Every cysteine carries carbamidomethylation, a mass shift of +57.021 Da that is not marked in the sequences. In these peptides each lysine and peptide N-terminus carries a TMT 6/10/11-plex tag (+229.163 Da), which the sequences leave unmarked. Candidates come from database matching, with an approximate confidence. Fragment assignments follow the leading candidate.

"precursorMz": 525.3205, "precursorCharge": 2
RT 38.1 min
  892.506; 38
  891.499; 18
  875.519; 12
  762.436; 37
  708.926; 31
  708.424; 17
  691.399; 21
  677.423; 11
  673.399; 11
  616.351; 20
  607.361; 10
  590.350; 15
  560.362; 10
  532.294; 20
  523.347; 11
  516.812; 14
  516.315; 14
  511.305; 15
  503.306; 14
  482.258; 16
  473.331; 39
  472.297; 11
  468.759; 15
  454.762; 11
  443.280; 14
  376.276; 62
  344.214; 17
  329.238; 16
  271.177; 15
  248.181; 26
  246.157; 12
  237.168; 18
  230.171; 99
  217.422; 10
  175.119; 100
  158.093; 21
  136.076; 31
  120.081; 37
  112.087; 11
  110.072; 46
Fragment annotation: 175.12 y1 +R, 607.36 y5, 344.21 b1 +N, 443.28 b2 +V, 590.35 b3 +F, 691.40 b4 +T, 762.44 b5 +A, 875.52 b6 +L, 158.09 y1-NH3, 271.18 y2-NH3, 516.32 precursor-H2O++, 516.81 precursor-NH3++, 112.09 imm(R-NH3), 120.08 imm(F), 230.17 tag ion
Best candidate: NVFTALR, probability 0.99
Elemental formula: C45[13C]4H81N12[15N]O12 | Precursor mass error: +3.1 ppm | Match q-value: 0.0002 | Source protein: Dedicator of cytokinesis protein 9 (Dock9, Q63603) | Location: 32-38 | Order taken from the database: none

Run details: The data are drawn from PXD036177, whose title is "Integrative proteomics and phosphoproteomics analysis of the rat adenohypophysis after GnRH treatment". Species sampled: Rattus norvegicus. Experimental condition: material: adenohypophysis; multiplexed conditions: negative control and GnRH (gonadorelin) treated. The protease used was trypsin. Instrument: Q Exactive HF, HCD.